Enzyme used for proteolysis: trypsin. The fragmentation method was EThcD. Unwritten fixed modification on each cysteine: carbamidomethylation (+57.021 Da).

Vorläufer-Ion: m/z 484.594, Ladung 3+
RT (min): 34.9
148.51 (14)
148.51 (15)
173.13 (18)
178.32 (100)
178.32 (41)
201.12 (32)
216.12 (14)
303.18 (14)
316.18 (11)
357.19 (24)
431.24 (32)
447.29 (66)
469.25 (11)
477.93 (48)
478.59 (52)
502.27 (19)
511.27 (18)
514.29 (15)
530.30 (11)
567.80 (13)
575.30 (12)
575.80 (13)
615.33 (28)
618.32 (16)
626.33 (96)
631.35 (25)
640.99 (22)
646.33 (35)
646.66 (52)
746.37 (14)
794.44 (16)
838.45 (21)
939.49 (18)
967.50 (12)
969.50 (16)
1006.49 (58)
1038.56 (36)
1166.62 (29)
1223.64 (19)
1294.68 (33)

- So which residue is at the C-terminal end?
  Arginine, R.

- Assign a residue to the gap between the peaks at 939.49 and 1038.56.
  They sit 99.07 apart, and that matches valine (V) (residue mass 99.07).

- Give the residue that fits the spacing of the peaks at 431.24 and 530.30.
  Observed difference: 99.06. Matching residue: valine (V). Residue mass: 99.07.

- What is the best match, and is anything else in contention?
  SITKYPMTVQGAR, 99%

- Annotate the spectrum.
  m/z 626.33: y11++
m/z 447.29: c4
m/z 1006.49: z9
m/z 478.59: precursor-H2O+++
m/z 1038.56: c9
m/z 1294.68: c12
m/z 201.12: b2
m/z 431.24: y4
m/z 1166.62: c10
m/z 615.33: z6
m/z 631.35: y6
m/z 838.45: c7
m/z 1223.64: c11
m/z 502.27: b9-H2O++
m/z 511.27: b9++
m/z 173.13: a2
m/z 939.49: c8
m/z 618.32: z11++
m/z 514.29: z5
m/z 303.18: y3
m/z 746.37: z7
m/z 216.12: y4++
m/z 567.80: z10++
m/z 575.80: y10++
m/z 575.30: b10++
m/z 316.18: y6++
m/z 530.30: y5

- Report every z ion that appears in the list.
  z5, z6, z7, z9, z10 and z11.

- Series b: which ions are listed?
  b2, b9 and b10.

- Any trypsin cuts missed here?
  Cleavage did not occur after K4; the total is 1.